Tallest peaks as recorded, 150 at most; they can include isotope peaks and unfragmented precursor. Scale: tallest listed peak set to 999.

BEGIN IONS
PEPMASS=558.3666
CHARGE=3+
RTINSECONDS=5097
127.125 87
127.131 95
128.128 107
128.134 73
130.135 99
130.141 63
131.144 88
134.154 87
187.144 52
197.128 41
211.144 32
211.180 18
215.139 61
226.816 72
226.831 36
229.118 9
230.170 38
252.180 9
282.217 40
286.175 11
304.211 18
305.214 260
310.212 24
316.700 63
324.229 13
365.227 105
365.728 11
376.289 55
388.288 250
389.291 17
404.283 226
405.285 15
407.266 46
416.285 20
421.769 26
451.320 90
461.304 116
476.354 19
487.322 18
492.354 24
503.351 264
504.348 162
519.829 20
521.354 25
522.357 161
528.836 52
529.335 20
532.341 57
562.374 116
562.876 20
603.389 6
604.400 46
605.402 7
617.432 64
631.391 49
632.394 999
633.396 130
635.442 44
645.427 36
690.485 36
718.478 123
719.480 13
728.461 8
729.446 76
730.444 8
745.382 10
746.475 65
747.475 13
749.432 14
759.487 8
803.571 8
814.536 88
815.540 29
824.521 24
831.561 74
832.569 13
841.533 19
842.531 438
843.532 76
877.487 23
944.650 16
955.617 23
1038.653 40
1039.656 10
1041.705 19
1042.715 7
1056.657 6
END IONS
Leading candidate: [TMTpro]-VVEPLIT[Dehydrated]LAK[TMTpro] - 90%
Chemical formula: C67[13C]14H139N13[15N]4O19
Theoretical neutral mass: 1672.0784 Da
Intensity explained: 74%
Backbone bonds with an ion: 9 of 9
Neutral mass: 1672.078 Da
Ions assigned: 127.125 tag reporter; 127.131 tag reporter; 128.128 tag reporter; 128.134 tag reporter; 130.135 tag reporter; 130.141 tag reporter; 131.144 tag reporter; 134.154 tag reporter; 197.128 int. IT[Dehydrated]; 211.144 int. PL; 229.118 int. VE; 305.214 tag ion; 310.212 int. LIT[Dehydrated]; 324.229 int. PLI; 376.289 a1; 404.283 b1; 405.285 b1 13C; 407.266 int. PLIT[Dehydrated]; 416.285 y5++; 451.320 y1; 503.351 b2; 504.348 y2-H2O; 521.354 y7++; 522.357 y2; 604.400 a3; 605.402 a3 13C; 617.432 y3-H2O; 632.394 b3; 633.396 b3 13C; 635.442 y3; 718.478 y4; 719.480 y4 13C; 729.446 b4; 730.444 b4 13C; 814.536 y5-NH3; 815.540 y5-NH3 13C; 824.521 b5-H2O; 831.561 y5; 832.569 y5 13C; 842.531 b5; 843.532 b5 13C; 944.650 y6; 955.617 b6; 1038.653 b7; 1039.656 b7 13C; 1041.705 y7; 1042.715 y7 13C

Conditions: The digestion used trypsin. Instrument used: Orbitrap Fusion Lumos.